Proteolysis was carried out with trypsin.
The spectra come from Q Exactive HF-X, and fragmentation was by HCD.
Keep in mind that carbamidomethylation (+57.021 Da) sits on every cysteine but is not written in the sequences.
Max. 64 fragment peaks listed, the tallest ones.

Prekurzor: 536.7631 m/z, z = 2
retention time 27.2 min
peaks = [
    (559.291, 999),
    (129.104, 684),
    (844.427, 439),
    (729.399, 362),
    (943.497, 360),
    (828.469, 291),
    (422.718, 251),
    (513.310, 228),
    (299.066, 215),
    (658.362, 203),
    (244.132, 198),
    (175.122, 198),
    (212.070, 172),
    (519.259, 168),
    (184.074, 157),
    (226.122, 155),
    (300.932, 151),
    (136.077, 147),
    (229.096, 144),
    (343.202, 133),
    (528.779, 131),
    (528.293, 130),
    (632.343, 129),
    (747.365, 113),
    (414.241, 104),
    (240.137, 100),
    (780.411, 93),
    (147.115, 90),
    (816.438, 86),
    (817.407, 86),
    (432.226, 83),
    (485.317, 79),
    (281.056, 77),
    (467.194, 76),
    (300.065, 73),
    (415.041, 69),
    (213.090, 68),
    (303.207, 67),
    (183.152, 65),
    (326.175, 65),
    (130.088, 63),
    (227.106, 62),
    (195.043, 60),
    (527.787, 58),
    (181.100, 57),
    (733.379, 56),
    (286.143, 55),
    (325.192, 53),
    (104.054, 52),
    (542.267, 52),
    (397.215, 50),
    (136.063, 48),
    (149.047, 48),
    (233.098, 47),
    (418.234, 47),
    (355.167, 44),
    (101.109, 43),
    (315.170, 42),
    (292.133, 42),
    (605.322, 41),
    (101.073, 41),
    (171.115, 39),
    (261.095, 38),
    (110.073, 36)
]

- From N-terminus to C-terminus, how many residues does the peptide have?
  The peptide is 10 residues long.

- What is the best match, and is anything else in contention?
  NNPDLSGAER (prob. 99%)

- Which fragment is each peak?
  175.122 y1, 432.226 y4, 519.259 y5, 632.343 y6, 844.427 y8, 422.718 y8++, 229.096 b2, 212.070 b2-NH3

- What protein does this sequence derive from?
  Type VII secretion protein EssB (essB, A0AAW9K7H8, Carnobacterium maltaromaticum), residues 357 to 366.

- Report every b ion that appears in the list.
  b2.